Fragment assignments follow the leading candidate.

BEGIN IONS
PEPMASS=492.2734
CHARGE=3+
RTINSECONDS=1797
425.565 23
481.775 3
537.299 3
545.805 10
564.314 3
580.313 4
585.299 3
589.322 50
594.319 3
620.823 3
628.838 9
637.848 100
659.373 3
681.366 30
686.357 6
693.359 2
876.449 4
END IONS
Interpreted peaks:
- y10^3, 425.57
- y7^2, 481.78
- y8^2, 545.81
- y4, 564.31
- y9-H2O^2, 580.31
- b10-H2O^2, 585.30
- y9^2, 589.32
- y10-H2O^2, 628.84
- y10^2, 637.85
- y11^2, 681.37
- y5, 693.36
Suggested sequence: LSPSQLREEFIR
Certainty: 99%
Formula: C65H107N19O20; Precursor mass error: +3.0 ppm; Matched intensity: 92%; Backbone bonds with an ion: 7 of 11; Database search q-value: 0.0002

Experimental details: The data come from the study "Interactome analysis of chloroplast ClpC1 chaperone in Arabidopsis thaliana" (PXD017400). In terms of species, the sample is from Arabidopsis thaliana. Sample details: material: rosette leaf, StrepTactin affinity eluate. Protein digestion was performed with trypsin. Which instrument? Q Exactive.